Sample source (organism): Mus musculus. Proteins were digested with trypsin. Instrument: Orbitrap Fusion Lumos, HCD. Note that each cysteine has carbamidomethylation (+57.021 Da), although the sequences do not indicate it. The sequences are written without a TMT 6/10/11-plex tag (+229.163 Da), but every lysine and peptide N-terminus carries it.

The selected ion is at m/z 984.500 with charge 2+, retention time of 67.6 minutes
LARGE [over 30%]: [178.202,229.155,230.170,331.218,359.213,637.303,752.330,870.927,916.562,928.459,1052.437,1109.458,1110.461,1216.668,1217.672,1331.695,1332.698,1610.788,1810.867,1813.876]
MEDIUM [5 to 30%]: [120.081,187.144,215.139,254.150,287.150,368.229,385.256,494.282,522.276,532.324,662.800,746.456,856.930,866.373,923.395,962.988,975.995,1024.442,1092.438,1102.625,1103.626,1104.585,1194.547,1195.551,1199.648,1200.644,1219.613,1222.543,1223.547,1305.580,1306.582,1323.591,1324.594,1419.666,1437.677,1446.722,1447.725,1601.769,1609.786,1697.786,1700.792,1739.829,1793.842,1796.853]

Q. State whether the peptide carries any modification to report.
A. Negative.

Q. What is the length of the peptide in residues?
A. Its length is 15 residues.

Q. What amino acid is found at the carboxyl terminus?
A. Residue: leucine or isoleucine (L/I).

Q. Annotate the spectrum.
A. 120.081: imm F, 187.144: IT-CO internal, 215.139: IT internal, 229.155: y2, 230.170: cleaved tag, 331.218: a1, 359.213: b1, 368.229: y3-NH3, 385.256: y3, 494.282: a2, 522.276: b2, 532.324: y4, 637.303: b3, 746.456: y6, 752.330: b4, 866.373: b5, 916.562: y8, 923.395: b6, 975.995: parent-NH3^2, 1024.442: a7, 1052.437: b7, 1092.438: b8-NH3, 1102.625: y10, 1103.626: y10 iso1, 1109.458: b8, 1110.461: b8 iso1, 1194.547: a9, 1195.551: a9 iso1, 1199.648: y11-NH3, 1200.644: y11-NH3 iso1, 1216.668: y11, 1222.543: b9, 1223.547: b9 iso1, 1305.580: b10-H2O, 1323.591: b10, 1331.695: y12, 1446.722: y13, 1609.786: y14, 1739.829: b13

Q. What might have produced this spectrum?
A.
- EYDDNGEGITIFRPL [99%]